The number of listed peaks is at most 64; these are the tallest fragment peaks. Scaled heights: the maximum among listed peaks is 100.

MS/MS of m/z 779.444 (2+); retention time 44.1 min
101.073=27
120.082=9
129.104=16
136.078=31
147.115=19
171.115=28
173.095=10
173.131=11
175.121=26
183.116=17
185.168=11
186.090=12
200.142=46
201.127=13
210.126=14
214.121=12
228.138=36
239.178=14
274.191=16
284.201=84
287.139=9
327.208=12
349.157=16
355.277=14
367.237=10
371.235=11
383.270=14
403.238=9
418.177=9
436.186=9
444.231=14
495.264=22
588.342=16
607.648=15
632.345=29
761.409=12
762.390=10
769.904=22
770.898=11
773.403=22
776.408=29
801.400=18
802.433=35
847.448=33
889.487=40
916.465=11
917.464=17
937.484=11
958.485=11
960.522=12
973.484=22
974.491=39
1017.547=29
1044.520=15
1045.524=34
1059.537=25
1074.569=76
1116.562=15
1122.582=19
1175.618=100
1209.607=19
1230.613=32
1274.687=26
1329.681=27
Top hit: VAIVTGGASGIGEATVR, probability 0.99
PTMs: none
Chemical formula: C66H116N20O23
Theoretical neutral mass: 1556.8522 Da
Cleavages seen: 10 of 16
Annotation: y1+ = 175.121 | y2+ = 274.191 | y6+ = 632.345 | y9+ = 889.487 | y10+ = 960.522 | y11+ = 1017.547 | y12+ = 1074.569 | y13+ = 1175.618 | y14+ = 1274.687 | b2+ = 171.115 | b3+ = 284.201 | b4+ = 383.270 | a4+ = 355.277 | int GGA = 186.090 | int GIG = 228.138 | int TGGA = 287.139 | int IVTG = 371.235
Likely interfering peptide: YGQSFQAGMGAEAIK, 2+, precursor 779.38. Ions: y1+ = 147.115 | b3+ = 349.157 | b4+ = 436.186 | y6+ = 588.342 | y8+ = 776.408 | y9+ = 847.448 | y11+ = 1122.582 | y12+ = 1209.607

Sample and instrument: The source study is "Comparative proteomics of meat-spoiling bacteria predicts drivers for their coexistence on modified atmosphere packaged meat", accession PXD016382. The digesting enzyme was trypsin. The spectra come from Q Exactive HF-X, and fragmentation was by HCD.